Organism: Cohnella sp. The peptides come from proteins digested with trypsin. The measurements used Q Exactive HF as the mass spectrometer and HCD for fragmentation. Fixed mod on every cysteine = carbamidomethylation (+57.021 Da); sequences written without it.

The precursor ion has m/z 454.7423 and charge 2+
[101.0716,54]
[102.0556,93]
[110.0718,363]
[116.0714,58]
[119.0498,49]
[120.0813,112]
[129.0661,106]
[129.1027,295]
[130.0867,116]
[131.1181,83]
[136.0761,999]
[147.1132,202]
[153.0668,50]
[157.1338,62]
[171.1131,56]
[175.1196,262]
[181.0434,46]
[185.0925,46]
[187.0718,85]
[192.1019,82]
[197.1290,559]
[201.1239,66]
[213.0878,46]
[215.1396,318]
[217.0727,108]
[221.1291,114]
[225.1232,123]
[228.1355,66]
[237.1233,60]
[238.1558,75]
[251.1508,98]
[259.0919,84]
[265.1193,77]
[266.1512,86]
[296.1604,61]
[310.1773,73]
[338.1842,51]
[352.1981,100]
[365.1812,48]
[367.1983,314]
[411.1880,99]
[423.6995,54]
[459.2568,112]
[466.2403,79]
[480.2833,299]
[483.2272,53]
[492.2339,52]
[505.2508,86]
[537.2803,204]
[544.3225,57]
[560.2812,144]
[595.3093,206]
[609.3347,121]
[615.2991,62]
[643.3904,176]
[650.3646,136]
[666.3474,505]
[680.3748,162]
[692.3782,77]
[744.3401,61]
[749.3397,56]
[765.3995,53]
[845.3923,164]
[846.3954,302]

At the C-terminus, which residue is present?
It is lysine (K).

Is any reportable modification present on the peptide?
Negative.

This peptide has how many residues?
Residues: 8.

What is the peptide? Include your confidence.
EIGEIGYK
Posterior probability: 0.99
Other possibilities: none

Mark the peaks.
136.0761 -> imm Y; 666.3474 -> y6; 215.1396 -> a2; 367.1983 -> y3; 480.2833 -> y4; 129.1027 -> y1-H2O; 147.1132 -> y1; 225.1232 -> b2-H2O; 130.0867 -> y1-NH3; 411.1880 -> b4-H2O; 102.0556 -> a1; 310.1773 -> y2; 296.1604 -> y5-H2O 2+

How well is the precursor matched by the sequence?
The m/z calculates to 454.7398, so the error is +5.4 ppm.

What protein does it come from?
Sugar phosphate isomerase/epimerase (DFP98_13626, A0A3D9I6V3, Cohnella phaseoli), residues 27 to 34.

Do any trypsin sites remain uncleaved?
No.